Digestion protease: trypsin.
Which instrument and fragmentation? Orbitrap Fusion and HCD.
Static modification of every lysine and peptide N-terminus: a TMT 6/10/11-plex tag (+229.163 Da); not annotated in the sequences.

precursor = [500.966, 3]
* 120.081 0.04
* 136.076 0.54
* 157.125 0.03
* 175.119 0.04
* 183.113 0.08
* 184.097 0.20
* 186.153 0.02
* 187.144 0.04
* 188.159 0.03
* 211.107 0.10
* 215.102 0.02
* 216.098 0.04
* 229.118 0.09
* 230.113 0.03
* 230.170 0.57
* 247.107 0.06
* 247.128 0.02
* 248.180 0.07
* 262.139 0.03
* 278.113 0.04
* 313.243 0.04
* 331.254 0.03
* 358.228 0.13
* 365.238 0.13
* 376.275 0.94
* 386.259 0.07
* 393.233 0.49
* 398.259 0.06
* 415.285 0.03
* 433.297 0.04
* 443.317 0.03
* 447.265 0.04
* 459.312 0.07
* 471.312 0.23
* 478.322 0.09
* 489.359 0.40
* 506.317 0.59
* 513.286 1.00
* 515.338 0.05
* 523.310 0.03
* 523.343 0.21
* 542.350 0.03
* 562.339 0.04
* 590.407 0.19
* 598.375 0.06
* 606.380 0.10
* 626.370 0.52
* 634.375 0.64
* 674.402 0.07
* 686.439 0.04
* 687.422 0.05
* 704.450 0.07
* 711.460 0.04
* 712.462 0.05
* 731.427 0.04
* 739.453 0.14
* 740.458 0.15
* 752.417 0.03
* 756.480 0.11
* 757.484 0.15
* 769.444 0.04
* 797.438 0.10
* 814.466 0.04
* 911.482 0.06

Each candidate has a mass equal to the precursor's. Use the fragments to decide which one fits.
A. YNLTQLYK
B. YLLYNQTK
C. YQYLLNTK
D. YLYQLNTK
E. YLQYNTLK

(E)
Ion matches (b and y): 2 for A, 3 for B, 4 for C, 5 for D and 9 for E.

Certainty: 0.99
What each peak is: Imm-Y = 136.076, int. NT = 216.098, whole tag = 230.170, int. YN = 278.113, a1 = 365.238, y1 = 376.275, b1 = 393.233, a2 = 478.322, y2 = 489.359, b2 = 506.317, y3 = 590.407, a3 = 606.380, b3 = 634.375, y4-H2O = 686.439, y4-NH3 = 687.422, y4 = 704.450, a4 = 769.444, b4 = 797.438, b5 = 911.482